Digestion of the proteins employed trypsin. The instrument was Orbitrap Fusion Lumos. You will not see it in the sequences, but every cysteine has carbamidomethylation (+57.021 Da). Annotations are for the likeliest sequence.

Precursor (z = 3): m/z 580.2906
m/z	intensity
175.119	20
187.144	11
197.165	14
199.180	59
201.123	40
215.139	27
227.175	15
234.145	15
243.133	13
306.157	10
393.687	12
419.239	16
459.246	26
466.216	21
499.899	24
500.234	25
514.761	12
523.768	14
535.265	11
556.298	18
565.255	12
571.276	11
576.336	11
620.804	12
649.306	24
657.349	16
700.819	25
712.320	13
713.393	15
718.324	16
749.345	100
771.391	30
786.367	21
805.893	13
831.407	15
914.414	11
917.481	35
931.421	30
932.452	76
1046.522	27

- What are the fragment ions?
  - 175.119: y1 +R
- 535.265: y4 +SCL
- 649.306: y5 +N
- 786.367: y6 +H
- 393.687: y6(2+)
- 1046.522: y8 +LF
- 523.768: y8(2+)
- 620.804: y10(2+) +GH
- 700.819: y11(2+) +C
- 749.345: y12(2+) +P
- 499.899: y12(3+)
- 805.893: y13(2+) +L
- 514.761: y8-H2O(2+)
- 565.255: int PCGHL
- 712.320: int PCGHLF
- 500.234: y12(3+) 13C

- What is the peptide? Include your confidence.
  KLPCGHLFHNSCLR 0.99